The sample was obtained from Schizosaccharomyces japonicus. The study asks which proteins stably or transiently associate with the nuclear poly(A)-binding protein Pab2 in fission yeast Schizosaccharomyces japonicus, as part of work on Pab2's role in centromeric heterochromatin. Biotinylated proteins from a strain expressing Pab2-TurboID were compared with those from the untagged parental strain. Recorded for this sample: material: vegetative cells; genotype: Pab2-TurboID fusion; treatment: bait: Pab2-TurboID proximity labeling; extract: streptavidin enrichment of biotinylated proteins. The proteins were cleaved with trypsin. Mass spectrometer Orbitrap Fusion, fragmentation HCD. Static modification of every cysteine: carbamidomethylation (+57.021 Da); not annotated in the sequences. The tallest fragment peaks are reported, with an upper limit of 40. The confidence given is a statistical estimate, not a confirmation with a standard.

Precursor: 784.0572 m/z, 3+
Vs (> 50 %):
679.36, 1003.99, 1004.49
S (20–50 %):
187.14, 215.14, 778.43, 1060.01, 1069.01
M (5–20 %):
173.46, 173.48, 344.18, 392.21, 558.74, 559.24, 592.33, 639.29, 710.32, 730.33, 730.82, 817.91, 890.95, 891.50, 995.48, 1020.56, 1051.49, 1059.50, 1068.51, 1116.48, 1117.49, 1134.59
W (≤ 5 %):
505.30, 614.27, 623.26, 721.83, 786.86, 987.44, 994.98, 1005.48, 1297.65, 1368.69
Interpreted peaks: 392.21 y4, 505.30 y5 +L, 592.33 y6 +S, 679.36 y7 +S, 778.43 y8 +V, 891.50 y9 +L, 1020.56 y10 +E, 1134.59 y11 +N, 1297.65 y12 +Y, 1368.69 y13 +A, 890.95 y16^2 +FHQ, 1003.99 y18^2 +PE, 1068.51 y19^2 +E, 215.14 b2 +TL, 344.18 b3 +E, 730.33 b12^2, 786.86 b13^2 +L, 994.98 y18-18^2, 995.48 y18-17^2, 1059.50 y19-18^2, 1060.01 y19-17^2, 187.14 a2, 639.29 PEFHQ internal, 710.32 PEFHQA internal, 730.82 b12^2 iso1, 1004.49 y18^2 iso1, 1069.01 y19^2 iso1
Suggested sequence: TLEPEFHQAYNELVSSLGTSK [high]
Modifications: none; Chemical formula: C104H160N26O36; Error: +0.4 ppm; Explained intensity: 86%; Backbone bonds with an ion: 13 of 20; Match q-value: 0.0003; Protein match: Glutamate dehydrogenase (gdh1, B6K3S5); Protein positions: 7-27; Protein's organism: Schizosaccharomyces japonicus; Observed mass: 2349.150 Da; Order taken from the database: T1-L2, P4-E5, F6-Q8, G18-K21